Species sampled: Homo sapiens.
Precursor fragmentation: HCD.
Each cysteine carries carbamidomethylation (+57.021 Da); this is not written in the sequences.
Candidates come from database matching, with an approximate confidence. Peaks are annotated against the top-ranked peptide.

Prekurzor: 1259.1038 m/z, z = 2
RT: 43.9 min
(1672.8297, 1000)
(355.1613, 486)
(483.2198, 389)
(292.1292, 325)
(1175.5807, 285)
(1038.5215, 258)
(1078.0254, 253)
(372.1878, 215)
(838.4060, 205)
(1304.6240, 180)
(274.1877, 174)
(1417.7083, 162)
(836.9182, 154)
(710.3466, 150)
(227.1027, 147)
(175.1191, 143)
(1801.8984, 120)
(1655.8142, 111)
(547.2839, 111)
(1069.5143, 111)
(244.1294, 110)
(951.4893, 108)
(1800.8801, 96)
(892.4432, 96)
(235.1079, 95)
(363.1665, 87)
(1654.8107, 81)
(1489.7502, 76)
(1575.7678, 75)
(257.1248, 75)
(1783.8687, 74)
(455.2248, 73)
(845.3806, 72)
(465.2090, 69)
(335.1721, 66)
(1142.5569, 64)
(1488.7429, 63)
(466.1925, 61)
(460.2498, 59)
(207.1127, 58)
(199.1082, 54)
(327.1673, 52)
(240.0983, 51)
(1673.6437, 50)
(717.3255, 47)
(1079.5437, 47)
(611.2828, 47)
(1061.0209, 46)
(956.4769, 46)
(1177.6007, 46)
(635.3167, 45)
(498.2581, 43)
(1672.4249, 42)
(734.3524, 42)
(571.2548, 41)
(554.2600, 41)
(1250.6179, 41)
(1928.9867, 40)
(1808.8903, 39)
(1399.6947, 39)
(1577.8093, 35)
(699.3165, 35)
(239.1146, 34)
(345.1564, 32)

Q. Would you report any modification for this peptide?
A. Modifications to report: none.

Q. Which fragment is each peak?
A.
175.12,y1 +R
274.19,y2 +V
460.25,y4 +GE
547.28,y5 +S
710.35,y6 +Y
838.41,y7 +Q
951.49,y8 +I
1038.52,y9 +S
1175.58,y10 +H
1304.62,y11 +E
1417.71,y12 +L
1488.74,y13 +A
1575.77,y14 +S
1672.83,y15 +P
836.92,y15(2+)
1800.88,y16 +Q
1078.03,y19(2+) +PEQ
235.11,b2 +SF
292.13,b3 +G
363.17,b4 +A
717.33,b7 +PEQ
845.38,b8 +Q
1399.69,y12-H2O
1654.81,y15-H2O
1655.81,y15-NH3
1783.87,y16-NH3
892.44,y16-NH3(2+)
1069.51,y19-NH3(2+)
345.16,b4-H2O
571.25,b6-H2O
699.32,b7-H2O
207.11,a2
335.17,a4
199.11,internal-PE-CO
227.10,internal-PE
257.12,internal-QQ
355.16,internal-PEQ
483.22,internal-PEQQ
498.26,internal-PSALE
635.32,internal-PSALEH
1489.75,y13 13C
1801.90,y16 13C

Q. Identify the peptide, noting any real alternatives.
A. SFGAPEQQPSALEHSIQYSGEVR (prob. 99%)

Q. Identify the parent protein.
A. Catalase (CAT, P04040), residues 408 to 430.